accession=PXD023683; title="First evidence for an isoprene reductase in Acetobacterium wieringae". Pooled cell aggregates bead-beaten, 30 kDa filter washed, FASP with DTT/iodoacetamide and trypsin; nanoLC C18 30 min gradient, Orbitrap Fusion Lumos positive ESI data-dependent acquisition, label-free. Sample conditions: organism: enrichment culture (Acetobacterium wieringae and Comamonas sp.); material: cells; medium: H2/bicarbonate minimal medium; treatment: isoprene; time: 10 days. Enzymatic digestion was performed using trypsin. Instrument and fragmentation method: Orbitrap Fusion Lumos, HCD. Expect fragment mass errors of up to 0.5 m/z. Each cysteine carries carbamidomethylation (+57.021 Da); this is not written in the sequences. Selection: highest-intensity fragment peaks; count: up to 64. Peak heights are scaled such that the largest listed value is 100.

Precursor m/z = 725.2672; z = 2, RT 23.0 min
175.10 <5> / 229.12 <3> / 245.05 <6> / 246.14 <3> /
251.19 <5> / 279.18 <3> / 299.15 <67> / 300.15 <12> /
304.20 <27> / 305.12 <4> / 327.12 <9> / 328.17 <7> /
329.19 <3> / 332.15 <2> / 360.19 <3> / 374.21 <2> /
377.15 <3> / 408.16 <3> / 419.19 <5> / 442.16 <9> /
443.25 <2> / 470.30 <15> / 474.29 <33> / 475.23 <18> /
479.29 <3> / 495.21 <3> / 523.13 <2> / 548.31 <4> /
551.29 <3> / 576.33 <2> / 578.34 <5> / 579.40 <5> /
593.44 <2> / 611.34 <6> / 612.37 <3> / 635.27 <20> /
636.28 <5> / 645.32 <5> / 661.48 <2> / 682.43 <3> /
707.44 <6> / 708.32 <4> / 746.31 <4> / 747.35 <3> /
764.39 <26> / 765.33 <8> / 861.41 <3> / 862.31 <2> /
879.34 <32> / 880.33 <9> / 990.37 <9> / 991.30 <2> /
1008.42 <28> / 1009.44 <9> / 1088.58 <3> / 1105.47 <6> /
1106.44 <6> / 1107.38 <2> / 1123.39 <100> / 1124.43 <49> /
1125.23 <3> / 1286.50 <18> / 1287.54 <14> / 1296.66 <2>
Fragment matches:
ion	m/z
y9	1123.39
a2	299.15
y9+i	1124.43
y7	879.34
y8	1008.42
y2	304.20
y6	764.39
y5	635.27
y10	1286.50
y10+i	1287.54
b3	442.16
y8+i	1009.44
y8-18	990.37
y7+i	880.33
b2	327.12
y6+i	765.33
y9-17	1106.44
y9-18	1105.47
y3	419.19
y1	175.10
y5+i	636.28
y6-18	746.31
y4	548.31
y7-18	861.41
y9-17+i	1107.38
b3+i	443.25
Rank 1: YYDEDESEDER
Probability correct: 99%
Theoretical neutral mass: 1448.5216 Da
Precursor mass error: -1.2 ppm
Intensity explained: 71%
Backbone bonds with an ion: 10 of 10
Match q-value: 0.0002
Observed mass: 1448.520 Da
Residues whose order the peaks leave open: none